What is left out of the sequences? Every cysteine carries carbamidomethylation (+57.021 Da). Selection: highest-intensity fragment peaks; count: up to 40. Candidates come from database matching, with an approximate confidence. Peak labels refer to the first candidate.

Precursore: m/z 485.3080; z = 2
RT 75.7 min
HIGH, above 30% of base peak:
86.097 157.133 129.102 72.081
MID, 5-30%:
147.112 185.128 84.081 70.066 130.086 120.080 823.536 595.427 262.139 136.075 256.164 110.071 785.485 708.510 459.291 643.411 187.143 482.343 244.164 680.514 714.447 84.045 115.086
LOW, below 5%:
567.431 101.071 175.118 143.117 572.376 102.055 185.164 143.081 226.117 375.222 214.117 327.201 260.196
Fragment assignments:
y1 +K 147.112
y2 +L 260.196
y4 +AQ 459.291
y5 +I 572.376
y6 +A 643.411
y7 +A 714.447
y8 +A 785.485
b2 +AL 185.128
b3 +A 256.164
b4 +A 327.201
y1-H2O 129.102
y1-NH3 130.086
a2 157.133
AA-CO internal 115.086
AA internal 143.081
AAA internal 214.117
imm Q-NH3 84.045
imm K-NH3 84.081
imm L/I 86.097
imm Q 101.071
Matches:
1) ALAAAIAQLK (almost certain)
PTMs: none
Monoisotopic mass: 968.6019 Da
Matched intensity: 65%
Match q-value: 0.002
Measured neutral mass: 968.601 Da
Order not fixed by the main ion series: A1-L2, A7-Q8

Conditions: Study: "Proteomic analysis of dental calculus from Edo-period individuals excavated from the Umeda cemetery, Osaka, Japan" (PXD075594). Sample details: organism: Homo sapiens; material: dental calculus (archaeological). Digested with trypsin. Instrument used: Q Exactive Plus. Fragmentation used: HCD.